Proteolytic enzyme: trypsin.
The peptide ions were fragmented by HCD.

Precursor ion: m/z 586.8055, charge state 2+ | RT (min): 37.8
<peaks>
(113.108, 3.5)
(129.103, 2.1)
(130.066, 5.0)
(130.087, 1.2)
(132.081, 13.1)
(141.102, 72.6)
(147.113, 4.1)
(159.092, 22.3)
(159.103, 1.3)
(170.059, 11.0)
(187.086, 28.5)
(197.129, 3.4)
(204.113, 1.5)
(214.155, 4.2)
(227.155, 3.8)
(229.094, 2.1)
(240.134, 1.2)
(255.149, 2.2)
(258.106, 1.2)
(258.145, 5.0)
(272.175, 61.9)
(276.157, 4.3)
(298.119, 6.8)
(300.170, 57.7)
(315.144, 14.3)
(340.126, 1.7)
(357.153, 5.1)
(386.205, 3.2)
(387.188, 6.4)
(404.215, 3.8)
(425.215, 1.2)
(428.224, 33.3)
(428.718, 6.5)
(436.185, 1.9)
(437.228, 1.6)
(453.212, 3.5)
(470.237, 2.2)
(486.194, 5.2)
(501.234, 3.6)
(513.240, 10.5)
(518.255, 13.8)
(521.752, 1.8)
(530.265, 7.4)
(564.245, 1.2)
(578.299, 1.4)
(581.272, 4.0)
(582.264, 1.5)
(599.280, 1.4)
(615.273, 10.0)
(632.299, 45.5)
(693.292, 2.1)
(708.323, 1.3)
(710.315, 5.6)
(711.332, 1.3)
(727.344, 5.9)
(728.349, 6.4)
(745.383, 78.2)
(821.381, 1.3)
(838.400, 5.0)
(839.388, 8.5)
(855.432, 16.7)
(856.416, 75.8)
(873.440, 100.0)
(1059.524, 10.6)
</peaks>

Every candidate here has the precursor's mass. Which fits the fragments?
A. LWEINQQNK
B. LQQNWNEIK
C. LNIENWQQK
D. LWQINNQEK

Pick D, LWQINNQEK. Ion types: b and y; matched: 6 for A, 3 for B, 3 for C and 12 for D.

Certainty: 99%
Annotated peaks:
- y1-H2O, 129.103
- y1-NH3, 130.087
- y1, 147.113
- W immonium, 159.092
- internal NN, 229.094
- y2-H2O, 258.145
- a2, 272.175
- y2, 276.157
- b2, 300.170
- internal WQ, 315.144
- internal NNQ, 357.153
- y3-H2O, 386.205
- y3-NH3, 387.188
- y3, 404.215
- b3, 428.224
- y7-NH3^2+, 428.718
- y7^2+, 437.228
- internal QINN, 470.237
- internal NNQE, 486.194
- y4-NH3, 501.234
- y4, 518.255
- y8-NH3^2+, 521.752
- y8^2+, 530.265
- parent-NH3^2+, 578.299
- y5-NH3, 615.273
- y5, 632.299
- y6-NH3, 728.349
- y6, 745.383
- y7-H2O, 855.432
- y7-NH3, 856.416
- y7, 873.440
- y8, 1059.524